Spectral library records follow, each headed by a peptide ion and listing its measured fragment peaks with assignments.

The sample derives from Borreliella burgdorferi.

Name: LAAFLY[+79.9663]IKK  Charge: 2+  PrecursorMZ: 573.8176
#1 84.081 = 67 (immonium K-NH3)
#2 86.097 = 61 (immonium L/I)
#3 110.072 = 19
#4 120.081 = 12 (immonium F)
#5 129.103 = 100 (y(1)-H2O)
#6 141.103 = 49
#7 147.113 = 15 (y(1))
#8 157.134 = 26 (a(2))
#9 175.119 = 24
#10 185.129 = 45 (b(2))
#11 186.124 = 11
#12 187.108 = 9
#13 211.145 = 8
#14 230.150 = 9
#15 256.166 = 23 (b(3))
#16 258.146 = 8
#17 261.157 = 8
#18 267.117 = 25
#19 474.305 = 15
#20 503.259 = 16
#21 588.348 = 42
#22 599.378 = 14
#23 614.292 = 13 (y(4)-NH3)
#24 631.318 = 25 (y(4))
#25 701.433 = 20
#26 702.380 = 8
#27 702.886 = 10
#28 744.402 = 35 (y(5))
#29 766.431 = 16
#30 766.933 = 22
#31 830.475 = 20
#32 831.478 = 25
#33 861.387 = 24
#34 891.469 = 23 (y(6))
#35 923.442 = 8
#36 959.518 = 22
#37 960.521 = 35
#38 962.509 = 37 (y(7))
#39 1033.544 = 17 (y(8))
#40 1088.614 = 10
Estimated confidence: very high